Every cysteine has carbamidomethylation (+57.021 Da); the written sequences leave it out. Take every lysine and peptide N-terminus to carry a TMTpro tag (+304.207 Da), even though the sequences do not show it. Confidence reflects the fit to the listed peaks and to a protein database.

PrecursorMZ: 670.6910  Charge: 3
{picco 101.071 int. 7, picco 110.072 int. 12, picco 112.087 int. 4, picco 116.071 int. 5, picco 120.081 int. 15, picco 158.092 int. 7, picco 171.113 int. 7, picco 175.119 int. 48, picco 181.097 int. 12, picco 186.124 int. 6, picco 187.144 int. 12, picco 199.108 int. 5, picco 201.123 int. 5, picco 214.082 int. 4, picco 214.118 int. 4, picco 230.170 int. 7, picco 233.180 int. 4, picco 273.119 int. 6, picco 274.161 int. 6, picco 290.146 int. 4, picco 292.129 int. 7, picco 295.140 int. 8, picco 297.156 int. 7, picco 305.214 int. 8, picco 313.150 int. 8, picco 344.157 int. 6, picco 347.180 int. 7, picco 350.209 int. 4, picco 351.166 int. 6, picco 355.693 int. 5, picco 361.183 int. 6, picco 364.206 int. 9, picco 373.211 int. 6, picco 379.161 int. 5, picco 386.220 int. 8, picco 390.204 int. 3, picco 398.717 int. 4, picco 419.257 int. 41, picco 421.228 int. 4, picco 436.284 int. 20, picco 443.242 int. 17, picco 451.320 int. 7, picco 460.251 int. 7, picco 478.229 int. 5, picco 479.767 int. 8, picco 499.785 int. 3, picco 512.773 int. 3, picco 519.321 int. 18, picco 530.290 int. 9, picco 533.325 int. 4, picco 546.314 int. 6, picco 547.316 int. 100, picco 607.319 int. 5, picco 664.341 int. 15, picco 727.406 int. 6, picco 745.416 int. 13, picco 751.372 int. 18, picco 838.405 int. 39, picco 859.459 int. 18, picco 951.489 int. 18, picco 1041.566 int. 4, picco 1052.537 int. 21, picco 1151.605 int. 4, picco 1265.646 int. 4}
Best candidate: NQPTNVTLSSGFVADR, probability 99%
Modifications: only the fixed ones
Precursor mass error: +0.5 ppm
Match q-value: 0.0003
Order not shown by the fragments: P3-T4
Marked peaks:
175.119 → y1 +R
290.146 → y2 +D
361.183 → y3 +A
181.097 → y3++
460.251 → y4 +V
607.319 → y5 +F
664.341 → y6 +G
751.372 → y7 +S
838.405 → y8 +S
951.489 → y9 +L
1052.537 → y10 +T
1151.605 → y11 +V
1265.646 → y12 +N
419.257 → b1 +N
547.316 → b2 +Q
745.416 → b4 +PT
859.459 → b5 +N
158.092 → y1-NH3
273.119 → y2-NH3
344.157 → y3-NH3
530.290 → b2-NH3
727.406 → b4-H2O
1041.566 → b7-H2O
519.321 → a2
171.113 → int VA
186.124 → int NV-CO
199.108 → int PT
201.123 → int VT
214.118 → int NV
292.129 → int SGF
295.140 → int PTN-H2O
313.150 → int PTN
379.161 → int SSGF
101.071 → Imm-Q
112.087 → Imm-R-NH3
120.081 → Imm-F
305.214 → intact tag

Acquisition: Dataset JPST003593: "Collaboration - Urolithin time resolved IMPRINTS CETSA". Source species: Homo sapiens. Recorded for this sample: strain: HEK293; material: cells; fraction: 8. Digestion: trypsin. The mass spectrometer used was Q Exactive, with HCD as the fragmentation method.